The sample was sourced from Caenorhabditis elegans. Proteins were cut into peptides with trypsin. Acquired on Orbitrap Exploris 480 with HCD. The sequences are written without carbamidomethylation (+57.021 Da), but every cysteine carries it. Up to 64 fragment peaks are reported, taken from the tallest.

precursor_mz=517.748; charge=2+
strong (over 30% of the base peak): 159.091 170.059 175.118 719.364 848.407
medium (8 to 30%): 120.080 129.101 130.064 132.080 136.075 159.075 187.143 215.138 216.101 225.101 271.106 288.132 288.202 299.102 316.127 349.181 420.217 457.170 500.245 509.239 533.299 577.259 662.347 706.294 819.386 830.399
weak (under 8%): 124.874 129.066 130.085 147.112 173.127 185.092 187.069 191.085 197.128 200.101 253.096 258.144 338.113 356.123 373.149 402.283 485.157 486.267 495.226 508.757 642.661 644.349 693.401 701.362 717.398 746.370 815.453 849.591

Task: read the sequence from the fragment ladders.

The precursor at m/z 517.748 with charge 2+ has a neutral mass of 1033.481 Da.

y series read C-terminus first; origin at water plus a proton (19.018):
y1 175.118: +156.100 = R
y3 349.181: +174.063 = a gap consistent with S + S
y4 420.217: +71.036 = A
y5 533.299: +113.082 = L/I
y6 662.347: +129.048 = E
y7 719.364: +57.017 = G
y8 848.407: +129.043 = E
The whole peptide (MH+) lies 186.08 above the last y ion, matching W

Starting from a proton (1.007), the b series reads from the N-terminus:
b2 316.127: +315.120 = perhaps E + W (order unknown)
b3 373.149: +57.022 = G

What the steps support is WEGELA[174.063]R; they leave the rest open. L stands for leucine or isoleucine, which have the same mass.

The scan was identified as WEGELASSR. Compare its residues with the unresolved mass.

174.063: SS, 174.064 by calculation
Calculated mass 1033.483 Da; observed 1033.481 Da.

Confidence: 99%
Assignments: 159.075 is int AS, 159.091 is imm(W), 175.118 is y1, 187.069 is int EG, 288.132 is a2, 316.127 is b2, 349.181 is y3, 373.149 is b3, 420.217 is y4, 533.299 is y5, 662.347 is y6, 719.364 is y7, 830.399 is y8-H2O, 848.407 is y8